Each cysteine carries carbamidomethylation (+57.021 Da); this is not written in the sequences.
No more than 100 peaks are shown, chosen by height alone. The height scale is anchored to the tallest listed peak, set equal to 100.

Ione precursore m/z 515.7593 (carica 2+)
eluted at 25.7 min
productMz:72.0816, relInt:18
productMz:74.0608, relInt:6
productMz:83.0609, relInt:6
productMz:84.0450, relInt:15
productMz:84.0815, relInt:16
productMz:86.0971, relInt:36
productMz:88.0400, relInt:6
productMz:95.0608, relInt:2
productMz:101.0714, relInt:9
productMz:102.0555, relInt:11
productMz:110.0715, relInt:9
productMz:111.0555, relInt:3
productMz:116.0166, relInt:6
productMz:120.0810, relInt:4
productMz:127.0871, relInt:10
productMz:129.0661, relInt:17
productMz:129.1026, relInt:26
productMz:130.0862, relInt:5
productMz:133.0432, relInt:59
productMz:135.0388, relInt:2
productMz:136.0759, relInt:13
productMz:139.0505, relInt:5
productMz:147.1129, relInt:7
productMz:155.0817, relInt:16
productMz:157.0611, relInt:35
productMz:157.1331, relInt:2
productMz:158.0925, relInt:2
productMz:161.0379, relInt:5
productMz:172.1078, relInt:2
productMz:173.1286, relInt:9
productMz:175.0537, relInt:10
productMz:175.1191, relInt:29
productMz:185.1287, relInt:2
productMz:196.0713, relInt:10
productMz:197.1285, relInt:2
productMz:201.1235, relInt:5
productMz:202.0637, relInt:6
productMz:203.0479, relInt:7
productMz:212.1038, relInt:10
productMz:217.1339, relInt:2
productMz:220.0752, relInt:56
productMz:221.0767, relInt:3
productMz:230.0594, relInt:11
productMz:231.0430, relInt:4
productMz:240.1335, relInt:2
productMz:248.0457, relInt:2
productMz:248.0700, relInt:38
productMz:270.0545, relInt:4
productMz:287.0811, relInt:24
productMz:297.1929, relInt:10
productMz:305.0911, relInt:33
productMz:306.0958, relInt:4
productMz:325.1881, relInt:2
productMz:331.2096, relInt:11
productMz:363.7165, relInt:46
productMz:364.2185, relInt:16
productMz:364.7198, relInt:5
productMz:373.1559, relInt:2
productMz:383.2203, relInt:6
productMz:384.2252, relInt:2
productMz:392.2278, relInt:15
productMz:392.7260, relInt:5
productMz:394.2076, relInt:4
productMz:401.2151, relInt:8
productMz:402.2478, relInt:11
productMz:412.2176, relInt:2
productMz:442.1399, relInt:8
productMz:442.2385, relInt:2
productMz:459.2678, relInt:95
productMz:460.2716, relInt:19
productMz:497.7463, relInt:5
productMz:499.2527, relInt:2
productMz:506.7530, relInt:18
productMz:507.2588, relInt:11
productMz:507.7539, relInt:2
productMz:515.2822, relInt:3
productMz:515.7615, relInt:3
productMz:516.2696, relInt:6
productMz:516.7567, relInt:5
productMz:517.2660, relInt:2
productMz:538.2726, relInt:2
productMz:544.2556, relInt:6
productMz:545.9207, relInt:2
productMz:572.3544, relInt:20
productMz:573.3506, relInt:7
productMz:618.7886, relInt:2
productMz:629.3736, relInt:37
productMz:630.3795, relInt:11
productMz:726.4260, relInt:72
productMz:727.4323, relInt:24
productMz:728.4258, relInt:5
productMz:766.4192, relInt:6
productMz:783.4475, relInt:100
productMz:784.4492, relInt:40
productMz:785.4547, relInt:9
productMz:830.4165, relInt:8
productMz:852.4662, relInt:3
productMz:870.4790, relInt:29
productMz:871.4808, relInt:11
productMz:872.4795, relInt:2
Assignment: CSGPGLGAGVR (confident)
Modifications: only the fixed ones
Calculated monoisotopic mass: 1029.5026 Da
Explained intensity: 74%
Bond coverage: 9 of 10
Protein match: Filamin-C (FLNC, Q14315)
Location: 1448-1458
Precursor neutral mass: 1029.504 Da
Assigned peaks:
| m/z | ion |
|---|---|
| 72.08 | V immonium |
| 86.10 | L/I immonium |
| 101.07 | internal-GA-CO |
| 127.09 | internal-GP-CO |
| 129.07 | internal-GA |
| 133.04 | a1 |
| 155.08 | internal-GP |
| 158.09 | y1-NH3 |
| 175.12 | y1 |
| 212.10 | internal-GPG |
| 220.08 | a2 |
| 221.08 | a2 13C |
| 230.06 | b2-H2O |
| 248.07 | b2 |
| 287.08 | b3-H2O |
| 305.09 | b3 |
| 306.10 | b3 13C |
| 325.19 | internal-GPGL |
| 331.21 | y3 |
| 363.72 | y8^2+ |
| 364.22 | y8^2+ 13C |
| 364.72 | y8^2+ 13C2 |
| 392.23 | y9^2+ |
| 392.73 | y9^2+ 13C |
| 402.25 | y4 |
| 442.24 | y5-NH3 |
| 459.27 | y5 |
| 460.27 | y5 13C |
| 506.75 | prec-H2O^2+ |
| 507.26 | prec-H2O^2+ 13C |
| 515.76 | prec^2+ |
| 572.35 | y6 |
| 629.37 | y7 |
| 630.38 | y7 13C |
| 726.43 | y8 |
| 727.43 | y8 13C |
| 766.42 | y9-NH3 |
| 783.45 | y9 |
| 784.45 | y9 13C |
| 785.45 | y9 13C2 |
| 852.47 | y10-H2O |
| 870.48 | y10 |
| 871.48 | y10 13C |
| 872.48 | y10 13C2 |

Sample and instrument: The study's record names Homo sapiens and Mus musculus. The study maps the composition of the excitatory synapse by proteomics of postsynaptic density (PSD) preparations from human iPSC-derived induced neurons and third-trimester fetal human cortex. It also maps the interactors of the neurodevelopmental disorder proteins CUL3 and DDX3X by immunoprecipitation from adult mouse cortex, with IgG as control. PSD fractionation (sucrose/Triton/deoxycholate) or antibody immunoprecipitation from cortex lysate; SDS-PAGE, gel slices trypsin-digested, peptides extracted, stage-tip desalting; nanoLC (EASY-nLC1200) on Q Exactive Plus Orbitrap. Experimental condition: strain: hiPSC-derived induced neurons; material: induced neurons; time: 3 weeks; extract: postsynaptic density fraction. The digesting enzyme was trypsin. Fragmentation was done with HCD.